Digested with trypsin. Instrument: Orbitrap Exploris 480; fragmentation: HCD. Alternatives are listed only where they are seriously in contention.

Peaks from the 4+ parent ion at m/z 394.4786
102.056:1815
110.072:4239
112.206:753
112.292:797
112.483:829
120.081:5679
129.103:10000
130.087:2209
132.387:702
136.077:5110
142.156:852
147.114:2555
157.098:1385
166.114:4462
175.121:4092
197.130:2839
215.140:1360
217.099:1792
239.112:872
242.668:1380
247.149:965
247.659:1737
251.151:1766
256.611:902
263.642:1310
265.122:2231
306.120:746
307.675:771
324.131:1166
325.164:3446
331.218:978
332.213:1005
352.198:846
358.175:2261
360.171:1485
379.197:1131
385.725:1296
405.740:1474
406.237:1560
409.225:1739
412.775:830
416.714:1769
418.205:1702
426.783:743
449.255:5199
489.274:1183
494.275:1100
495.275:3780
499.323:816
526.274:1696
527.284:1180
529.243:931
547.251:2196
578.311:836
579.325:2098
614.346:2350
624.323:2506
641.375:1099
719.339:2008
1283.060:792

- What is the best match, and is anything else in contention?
  IHTGIGVSPVHMAKK
Confidence: 99%

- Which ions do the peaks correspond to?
  110.072 H immonium
129.103 y1-H2O
130.087 y1-NH3
147.114 y1
251.151 b2
307.675 y5^2
352.198 b3
405.740 y7^2
409.225 b4
449.255 y8^2
579.325 b6
614.346 y5

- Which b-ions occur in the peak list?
  b2, b3, b4 and b6.

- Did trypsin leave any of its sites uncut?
  1: after K14.

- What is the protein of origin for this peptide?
  2-isopropylmalate synthase (leuA, A0A8S0XXB5), residues 95 to 109.